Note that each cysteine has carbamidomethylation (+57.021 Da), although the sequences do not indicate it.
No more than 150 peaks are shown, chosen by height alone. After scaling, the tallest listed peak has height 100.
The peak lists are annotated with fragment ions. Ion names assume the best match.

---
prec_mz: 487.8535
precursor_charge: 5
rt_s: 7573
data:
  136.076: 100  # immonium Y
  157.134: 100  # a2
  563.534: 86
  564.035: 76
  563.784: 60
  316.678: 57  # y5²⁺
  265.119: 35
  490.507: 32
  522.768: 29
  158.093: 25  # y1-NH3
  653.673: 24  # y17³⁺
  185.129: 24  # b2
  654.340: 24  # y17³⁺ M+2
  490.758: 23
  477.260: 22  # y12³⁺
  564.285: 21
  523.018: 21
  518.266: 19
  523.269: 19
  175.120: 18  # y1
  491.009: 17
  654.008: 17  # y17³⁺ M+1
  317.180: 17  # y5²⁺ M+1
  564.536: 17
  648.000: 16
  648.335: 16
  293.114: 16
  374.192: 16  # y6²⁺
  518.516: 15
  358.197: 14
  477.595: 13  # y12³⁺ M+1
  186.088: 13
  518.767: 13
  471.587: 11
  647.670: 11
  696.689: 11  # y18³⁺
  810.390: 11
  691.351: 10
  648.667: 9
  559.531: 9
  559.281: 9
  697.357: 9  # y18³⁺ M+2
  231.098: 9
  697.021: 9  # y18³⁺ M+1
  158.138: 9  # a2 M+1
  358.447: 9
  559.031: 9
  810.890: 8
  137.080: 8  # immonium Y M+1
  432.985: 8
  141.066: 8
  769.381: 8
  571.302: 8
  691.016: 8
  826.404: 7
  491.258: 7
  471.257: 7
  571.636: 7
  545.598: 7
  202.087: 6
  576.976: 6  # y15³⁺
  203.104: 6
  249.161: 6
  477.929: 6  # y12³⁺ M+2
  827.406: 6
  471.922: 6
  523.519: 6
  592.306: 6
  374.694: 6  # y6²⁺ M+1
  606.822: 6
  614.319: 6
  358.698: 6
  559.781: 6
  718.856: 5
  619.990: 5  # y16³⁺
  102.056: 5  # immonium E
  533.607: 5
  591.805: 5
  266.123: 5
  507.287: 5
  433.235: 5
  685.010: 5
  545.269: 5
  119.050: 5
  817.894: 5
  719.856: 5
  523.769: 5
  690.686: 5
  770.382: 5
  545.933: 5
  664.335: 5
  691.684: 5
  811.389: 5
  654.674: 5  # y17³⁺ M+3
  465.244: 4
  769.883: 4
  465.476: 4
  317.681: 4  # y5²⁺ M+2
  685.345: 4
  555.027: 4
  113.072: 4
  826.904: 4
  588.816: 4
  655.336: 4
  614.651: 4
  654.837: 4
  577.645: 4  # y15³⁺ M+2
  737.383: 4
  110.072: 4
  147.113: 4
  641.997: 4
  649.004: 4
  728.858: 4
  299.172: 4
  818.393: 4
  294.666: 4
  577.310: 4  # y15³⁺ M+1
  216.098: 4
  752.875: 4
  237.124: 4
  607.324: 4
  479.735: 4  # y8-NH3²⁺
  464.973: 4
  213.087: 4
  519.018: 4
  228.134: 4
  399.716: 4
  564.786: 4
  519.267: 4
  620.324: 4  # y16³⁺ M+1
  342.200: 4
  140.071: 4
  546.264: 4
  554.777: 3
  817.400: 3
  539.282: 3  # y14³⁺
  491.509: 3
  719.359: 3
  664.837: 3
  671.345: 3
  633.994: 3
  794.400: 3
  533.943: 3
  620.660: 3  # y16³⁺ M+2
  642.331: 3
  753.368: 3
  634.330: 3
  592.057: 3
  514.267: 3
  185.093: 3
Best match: ALYETELADARRALDDTARER
P(correct): 99%
PTMs: none
Chemical formula: C101H167N33O37
Share of listed intensity explained: 34%
Backbone bonds with an ion: 10 of 20
Source protein: Lamin-B1 (LMNB1, P20700)
Location: 80-100
Organism: Homo sapiens
Precursor neutral mass: 2434.231 Da
Order not fixed by the main ion series: A1-L2, A8-D9, A10-D15, T17-E20

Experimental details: The analysed material came from Homo sapiens. Conditions of this sample: method: Q Exactive, LC-MS/MS. Digestion was done with trypsin. Fragmentation method: HCD.